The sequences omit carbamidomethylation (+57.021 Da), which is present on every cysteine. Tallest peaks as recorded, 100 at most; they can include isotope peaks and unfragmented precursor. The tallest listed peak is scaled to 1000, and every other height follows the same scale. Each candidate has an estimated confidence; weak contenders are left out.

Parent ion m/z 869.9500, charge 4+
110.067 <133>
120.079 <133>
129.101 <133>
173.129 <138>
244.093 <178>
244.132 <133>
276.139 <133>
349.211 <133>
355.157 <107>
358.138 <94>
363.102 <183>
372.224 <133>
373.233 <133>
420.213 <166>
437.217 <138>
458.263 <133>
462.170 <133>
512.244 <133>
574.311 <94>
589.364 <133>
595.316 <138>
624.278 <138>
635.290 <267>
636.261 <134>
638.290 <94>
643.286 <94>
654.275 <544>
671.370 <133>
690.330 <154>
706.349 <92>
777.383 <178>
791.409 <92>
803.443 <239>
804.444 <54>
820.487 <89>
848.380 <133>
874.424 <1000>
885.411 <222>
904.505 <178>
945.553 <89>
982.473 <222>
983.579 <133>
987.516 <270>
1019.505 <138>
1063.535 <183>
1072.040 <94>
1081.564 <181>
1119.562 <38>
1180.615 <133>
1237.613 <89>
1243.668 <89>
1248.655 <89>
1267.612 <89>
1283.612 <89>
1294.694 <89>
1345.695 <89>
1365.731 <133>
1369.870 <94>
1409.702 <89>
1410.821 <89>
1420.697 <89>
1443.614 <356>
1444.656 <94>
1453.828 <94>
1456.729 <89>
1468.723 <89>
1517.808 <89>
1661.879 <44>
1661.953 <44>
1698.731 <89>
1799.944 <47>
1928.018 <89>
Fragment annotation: [(129.101, "y1-H2O"), (420.213, "y4"), (458.263, "int. ELKS"), (462.170, "int. VCSD"), (512.244, "int. PAANTG"), (635.290, "y6"), (636.261, "b6-H2O"), (654.275, "b6"), (706.349, "y7"), (777.383, "y8"), (874.424, "y9"), (982.473, "b9"), (987.516, "y10"), (1063.535, "b10-H2O"), (1081.564, "b10"), (1365.731, "y13"), (1443.614, "b13")]
ID: [Gln->pyro-Glu]-QAVENELKSVCSDILDVLDKHLIPAANTGESK
Assignment confidence: fairly confident
Monoisotopic mass: 3475.7505 Da
Bond coverage: 11 of 31
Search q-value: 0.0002
Neutral mass: 3475.771 Da

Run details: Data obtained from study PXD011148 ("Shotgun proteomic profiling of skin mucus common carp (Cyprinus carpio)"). The specimen is from Cyprinus carpio. Mucus solubilized in urea/thiourea/CHAPS lysis buffer, sonicated; 1D SDS-PAGE, silver staining, in-gel trypsin digestion; nano-LC on a 25 cm PepMap C18 column, TripleTOF 5600+ with IDA library runs and SWATH quantification. Experimental condition: material: skin mucus; treatment: Ichthyophthirius multifiliis exposure by cohabitation; time: 9 days post-exposure; group: exposed 9 days. Proteins were digested with trypsin. Analysis was carried out on TripleTOF 5600.